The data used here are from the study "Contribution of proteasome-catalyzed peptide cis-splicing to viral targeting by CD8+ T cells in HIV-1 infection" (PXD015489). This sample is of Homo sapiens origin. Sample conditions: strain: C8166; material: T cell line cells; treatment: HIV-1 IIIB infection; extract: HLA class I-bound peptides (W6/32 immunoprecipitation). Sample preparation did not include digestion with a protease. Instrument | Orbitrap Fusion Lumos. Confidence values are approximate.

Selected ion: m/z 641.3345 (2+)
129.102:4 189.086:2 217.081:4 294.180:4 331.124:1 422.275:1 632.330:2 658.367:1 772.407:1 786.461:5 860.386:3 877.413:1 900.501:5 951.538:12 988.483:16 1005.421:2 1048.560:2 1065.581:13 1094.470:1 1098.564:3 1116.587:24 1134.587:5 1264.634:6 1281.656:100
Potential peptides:
* SENPFREKKF [very high]
PTMs: none | Chemical formula: C58H88N16O17 | Monoisotopic mass: 1280.6513 Da | Mass error: +2.4 ppm | Explained intensity: 89% | Cleavages seen: 5 of 9 | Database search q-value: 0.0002 | Stretches of unproven order: S1-E2, P4-E7
Peak assignments: a2 (189.086), b2 (217.081), y2 (294.180), b3 (331.124), y3 (422.275), p-H2O^2 (632.330), internal PFREK (658.367), internal PFREKK (786.461), b7 (860.386), y7 (951.538), b8 (988.483), y8-NH3 (1048.560), y8 (1065.581), b9-H2O (1098.564), b9 (1116.587), p (1281.656)